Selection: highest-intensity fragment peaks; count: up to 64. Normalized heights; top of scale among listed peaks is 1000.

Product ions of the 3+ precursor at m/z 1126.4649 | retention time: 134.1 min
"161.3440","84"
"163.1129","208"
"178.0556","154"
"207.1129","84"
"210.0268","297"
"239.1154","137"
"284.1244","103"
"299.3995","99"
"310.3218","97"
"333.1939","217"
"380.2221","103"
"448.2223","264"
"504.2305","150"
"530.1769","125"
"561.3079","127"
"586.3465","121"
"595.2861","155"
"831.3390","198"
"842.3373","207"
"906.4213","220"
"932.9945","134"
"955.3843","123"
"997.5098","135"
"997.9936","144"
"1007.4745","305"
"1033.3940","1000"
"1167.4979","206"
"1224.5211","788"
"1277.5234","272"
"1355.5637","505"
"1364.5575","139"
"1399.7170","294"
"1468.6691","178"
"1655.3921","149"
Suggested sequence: MRSEPDDSDPFSFDGPEIMGC(cam)TGC(cam)QIDWK
Posterior probability: 99%
Theoretical neutral mass: 3376.3781 Da; Share of listed intensity explained: 68%; Bond coverage: 15 of 28; Protein match: Nucleosome assembly protein 1-like 1 (NAP1L1, P55209); Taxon: Homo sapiens; Precursor neutral mass: 3376.373 Da; Order not fixed by the main ion series: M1-E4, P5-D7, S8-D9, P10-F11, F13-G15, P16-E17, G23-Q25, W28-K29
Matched peaks: {"b9": 1033.3940, "y10": 1224.5211, "y11": 1355.5637, "y8": 1007.4745, "b11": 1277.5234, "y3": 448.2223, "y7": 906.4213, "y2": 333.1939, "b15++": 842.3373, "y9": 1167.4979, "b7": 831.3390, "y12": 1468.6691, "b4": 504.2305, "b12": 1364.5575, "y4": 561.3079, "int. PDDSD": 530.1769, "b17++": 955.3843, "int. GPE": 284.1244}

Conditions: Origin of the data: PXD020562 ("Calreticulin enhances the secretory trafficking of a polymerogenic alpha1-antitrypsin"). Sample origin: Homo sapiens. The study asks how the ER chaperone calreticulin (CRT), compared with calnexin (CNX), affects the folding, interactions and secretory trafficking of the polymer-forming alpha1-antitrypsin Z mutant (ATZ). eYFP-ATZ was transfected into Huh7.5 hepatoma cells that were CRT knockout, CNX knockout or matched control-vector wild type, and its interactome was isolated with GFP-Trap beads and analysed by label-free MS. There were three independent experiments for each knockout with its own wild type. The sample: strain: Huh7.5; material: hepatoma cells; treatment: transfected with eYFP-ATZ; extract: GFP-Trap pull-down of eYFP-ATZ. Digestion was done with trypsin. Fragmentation type: HCD.